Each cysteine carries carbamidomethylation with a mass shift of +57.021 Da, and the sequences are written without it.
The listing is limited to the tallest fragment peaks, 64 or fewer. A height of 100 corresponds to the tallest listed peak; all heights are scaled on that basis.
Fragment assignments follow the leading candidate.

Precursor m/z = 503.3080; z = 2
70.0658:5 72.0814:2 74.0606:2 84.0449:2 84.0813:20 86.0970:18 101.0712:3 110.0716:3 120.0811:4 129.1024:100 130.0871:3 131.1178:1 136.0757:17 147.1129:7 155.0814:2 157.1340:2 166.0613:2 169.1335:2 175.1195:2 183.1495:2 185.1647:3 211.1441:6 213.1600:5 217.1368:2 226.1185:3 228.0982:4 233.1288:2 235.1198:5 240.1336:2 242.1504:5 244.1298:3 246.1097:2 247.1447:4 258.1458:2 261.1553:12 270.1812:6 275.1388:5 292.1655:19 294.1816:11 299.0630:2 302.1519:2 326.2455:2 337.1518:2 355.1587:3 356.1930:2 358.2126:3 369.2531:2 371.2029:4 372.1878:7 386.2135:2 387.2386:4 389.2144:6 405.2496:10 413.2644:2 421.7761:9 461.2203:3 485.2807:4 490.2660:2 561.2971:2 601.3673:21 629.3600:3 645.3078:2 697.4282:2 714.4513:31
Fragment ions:
129.1024 → y1-H2O
714.4513 → y6
601.3673 → y5
84.0813 → imm K-NH3
292.1655 → b2
86.0970 → imm L/I
136.0757 → imm Y
261.1553 → y2
405.2496 → b3
421.7761 → y7^2
372.1878 → y3-NH3
147.1129 → y1
389.2144 → y3
213.1600 → IV internal
275.1388 → b2-NH3
242.1504 → LQ internal
371.2029 → y3-H2O
387.2386 → b3-H2O
244.1298 → y2-NH3
101.0712 → imm Q
130.0871 → y1-NH3
185.1647 → IV-CO internal
84.0449 → imm Q-NH3
413.2644 → y7-NH3^2
72.0814 → imm V
697.4282 → y6-NH3
326.2455 → IVL internal
356.1930 → LQN internal
Rank 1: YKIVLQNK
Certainty: very strong, 99%
Mods: none; Mass error: -0.4 ppm; Explained intensity: 75%; Protein's organism: Mus musculus; Precursor neutral mass: 1004.601 Da; Residues whose order the peaks leave open: V4-L5

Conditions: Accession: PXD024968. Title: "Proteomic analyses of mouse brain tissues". Source species: Mus musculus. Proteins were proteolysed with trypsin. Acquisition: HCD on Q Exactive HF.